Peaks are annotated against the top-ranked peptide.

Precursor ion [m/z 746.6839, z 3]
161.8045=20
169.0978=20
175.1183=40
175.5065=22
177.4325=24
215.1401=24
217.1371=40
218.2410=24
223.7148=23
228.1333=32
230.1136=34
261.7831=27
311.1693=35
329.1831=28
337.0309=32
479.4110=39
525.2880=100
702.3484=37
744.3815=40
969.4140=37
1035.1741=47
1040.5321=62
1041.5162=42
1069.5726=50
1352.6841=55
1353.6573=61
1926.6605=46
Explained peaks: 175.1183 [y1] | 525.2880 [y4] | 1040.5321 [y8] | 1352.6841 [y11] | 228.1333 [b2] | 329.1831 [b3] | 311.1693 [b3-H2O]
Proposed sequence: INTQGC[Carbamidomethyl]PDPSQC[Carbamidomethyl]ELLHVNR
Certainty: highly likely
Modified residues: carbamidomethylation on C6 and carbamidomethylation on C12
Theoretical neutral mass: 2237.0317 Da
Error: -0.8 ppm
Explained intensity: 34%
Bonds covered: 6 of 18
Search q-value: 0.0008
Species: Madurella mycetomatis

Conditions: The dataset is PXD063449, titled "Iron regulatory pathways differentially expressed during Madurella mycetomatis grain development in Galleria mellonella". Biological source: Madurella mycetomatis. Recorded for this sample: strain: MM55; material: mycelia; treatment: iron limitation; time: 7 days; medium: iron-deplete yeast nitrogen base with glucose and glutamine, pH 6.5; extract: SDS lysate, FASP tryptic digest. Proteolysis: trypsin. How were the spectra acquired? On Q Exactive, using HCD.